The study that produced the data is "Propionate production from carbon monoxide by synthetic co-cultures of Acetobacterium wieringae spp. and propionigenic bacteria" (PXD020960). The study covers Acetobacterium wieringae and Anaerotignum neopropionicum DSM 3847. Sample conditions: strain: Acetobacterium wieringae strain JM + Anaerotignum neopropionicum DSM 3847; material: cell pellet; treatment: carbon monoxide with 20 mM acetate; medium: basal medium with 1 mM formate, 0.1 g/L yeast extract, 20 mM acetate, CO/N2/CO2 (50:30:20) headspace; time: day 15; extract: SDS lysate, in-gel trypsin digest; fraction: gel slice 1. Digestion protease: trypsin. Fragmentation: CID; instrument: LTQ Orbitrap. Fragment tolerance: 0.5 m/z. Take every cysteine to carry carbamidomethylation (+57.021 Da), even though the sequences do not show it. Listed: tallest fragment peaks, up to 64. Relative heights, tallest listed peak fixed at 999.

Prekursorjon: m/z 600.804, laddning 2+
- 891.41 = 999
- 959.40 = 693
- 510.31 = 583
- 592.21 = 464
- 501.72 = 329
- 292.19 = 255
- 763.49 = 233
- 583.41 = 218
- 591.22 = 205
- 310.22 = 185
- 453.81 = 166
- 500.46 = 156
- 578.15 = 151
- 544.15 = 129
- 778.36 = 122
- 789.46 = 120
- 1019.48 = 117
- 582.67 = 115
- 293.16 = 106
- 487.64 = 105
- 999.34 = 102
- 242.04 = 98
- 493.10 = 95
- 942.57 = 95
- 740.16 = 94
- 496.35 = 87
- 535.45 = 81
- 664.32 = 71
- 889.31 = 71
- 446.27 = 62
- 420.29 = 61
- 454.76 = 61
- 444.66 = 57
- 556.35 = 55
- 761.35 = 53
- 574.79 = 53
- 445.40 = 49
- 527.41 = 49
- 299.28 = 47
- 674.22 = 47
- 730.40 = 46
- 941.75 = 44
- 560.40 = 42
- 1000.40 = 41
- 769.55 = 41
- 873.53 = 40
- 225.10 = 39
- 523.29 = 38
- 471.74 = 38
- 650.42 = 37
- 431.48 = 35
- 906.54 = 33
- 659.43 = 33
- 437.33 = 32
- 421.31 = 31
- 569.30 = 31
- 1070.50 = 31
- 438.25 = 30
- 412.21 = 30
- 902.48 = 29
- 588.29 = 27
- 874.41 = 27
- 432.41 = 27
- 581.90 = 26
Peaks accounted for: [(310.22, "y2"), (674.22, "y5"), (789.46, "y6"), (902.48, "y7"), (959.40, "y8"), (544.15, "y9²⁺"), (242.04, "b2"), (299.28, "b3"), (412.21, "b4"), (527.41, "b5"), (664.32, "b6"), (763.49, "b7"), (891.41, "b8"), (1019.48, "b9"), (292.19, "y2-H2O"), (1070.50, "y9-NH3"), (535.45, "y9-H2O²⁺"), (225.10, "b2-NH3"), (873.53, "b8-H2O"), (510.31, "b9²⁺ or b5-NH3"), (592.21, "precursor-H2O²⁺")]
Top hit: IQGIDHVQQY
Estimated confidence: firm, 99%
Calculated mass: 1199.5935 Da
Explained intensity: 57%
Bonds covered: 9 of 9
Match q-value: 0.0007
Protein's organism: Acetobacterium wieringae
Specificity: one end was not made by the enzyme
Order not fixed by the main ion series: none